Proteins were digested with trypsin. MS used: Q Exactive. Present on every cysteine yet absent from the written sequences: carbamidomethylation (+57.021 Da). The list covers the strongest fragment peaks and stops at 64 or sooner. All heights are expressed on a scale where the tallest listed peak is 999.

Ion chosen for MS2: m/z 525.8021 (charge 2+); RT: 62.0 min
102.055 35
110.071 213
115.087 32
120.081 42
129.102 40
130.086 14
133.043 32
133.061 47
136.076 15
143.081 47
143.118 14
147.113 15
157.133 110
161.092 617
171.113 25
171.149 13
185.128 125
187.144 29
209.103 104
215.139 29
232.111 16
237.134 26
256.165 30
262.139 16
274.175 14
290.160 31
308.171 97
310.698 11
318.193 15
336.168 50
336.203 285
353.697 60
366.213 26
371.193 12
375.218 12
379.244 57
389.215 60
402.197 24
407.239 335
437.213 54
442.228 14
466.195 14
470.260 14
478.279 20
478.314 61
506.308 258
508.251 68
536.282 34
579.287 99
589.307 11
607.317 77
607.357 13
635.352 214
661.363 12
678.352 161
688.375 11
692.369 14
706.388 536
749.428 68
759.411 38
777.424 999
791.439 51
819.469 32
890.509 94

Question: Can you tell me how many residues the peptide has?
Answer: Number of residues: 11.

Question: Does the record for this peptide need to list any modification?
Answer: No modifications to list.

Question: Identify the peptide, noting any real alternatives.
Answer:
1) VVHAVEAALAA	0.99

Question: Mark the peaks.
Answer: 102.055 (immonium E) | 110.071 (immonium H) | 143.081 (y2-H2O) | 143.118 (AV-CO internal) | 157.133 (AL-CO internal) | 161.092 (y2) | 171.113 (AV internal) | 171.149 (a2) | 185.128 (AL internal) | 209.103 (HA internal) | 237.134 (VH internal) | 256.165 (y3-H2O) | 274.175 (y3) | 308.171 (VHA internal) | 318.193 (b3-H2O) | 336.203 (b3) | 353.697 (b7 2+) | 371.193 (AVEA internal) | 379.244 (a4) | 389.215 (b8 2+) | 407.239 (b4) | 437.213 (HAVE internal) | 478.314 (a5) | 506.308 (b5) | 607.357 (a6) | 635.352 (b6) | 688.375 (b7-H2O) | 706.388 (b7) | 749.428 (a8) | 759.411 (b8-H2O) | 777.424 (b8) | 890.509 (b9)

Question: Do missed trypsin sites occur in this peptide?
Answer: It has none.